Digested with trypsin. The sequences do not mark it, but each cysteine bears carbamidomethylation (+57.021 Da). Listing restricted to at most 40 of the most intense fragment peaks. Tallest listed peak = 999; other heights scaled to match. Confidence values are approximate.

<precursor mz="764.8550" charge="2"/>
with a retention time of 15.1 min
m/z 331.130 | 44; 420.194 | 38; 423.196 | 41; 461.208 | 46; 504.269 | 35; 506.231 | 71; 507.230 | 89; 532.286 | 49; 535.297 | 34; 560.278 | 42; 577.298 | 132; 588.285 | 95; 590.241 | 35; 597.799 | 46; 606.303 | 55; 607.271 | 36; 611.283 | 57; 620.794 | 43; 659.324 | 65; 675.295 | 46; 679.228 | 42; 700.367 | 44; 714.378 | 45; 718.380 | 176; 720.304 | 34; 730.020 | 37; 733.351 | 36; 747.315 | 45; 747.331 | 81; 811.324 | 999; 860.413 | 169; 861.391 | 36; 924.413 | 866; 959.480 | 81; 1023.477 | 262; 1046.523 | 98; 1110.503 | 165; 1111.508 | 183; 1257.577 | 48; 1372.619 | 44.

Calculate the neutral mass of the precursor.
It is 1527.695 Da, since (m/z − 1.00728) × 2 gives that value.

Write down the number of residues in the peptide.
Its length is 14 residues.

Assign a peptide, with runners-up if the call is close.
GVDFSVLGM[Oxidation]SETDR
Reliability: very high, 99%

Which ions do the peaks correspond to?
[(506.231, "b5"), (590.241, "y5-NH3"), (607.271, "y5"), (700.367, "b7-H2O"), (718.380, "b7"), (747.331, "y7-CH4SO"), (811.324, "y7"), (860.413, "y8-CH4SO"), (924.413, "y8"), (959.480, "y9-CH4SO"), (1023.477, "y9"), (1110.503, "y10"), (1111.508, "y10 M+1"), (1257.577, "y11"), (1372.619, "y12")]

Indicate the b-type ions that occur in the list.
b5 and b7.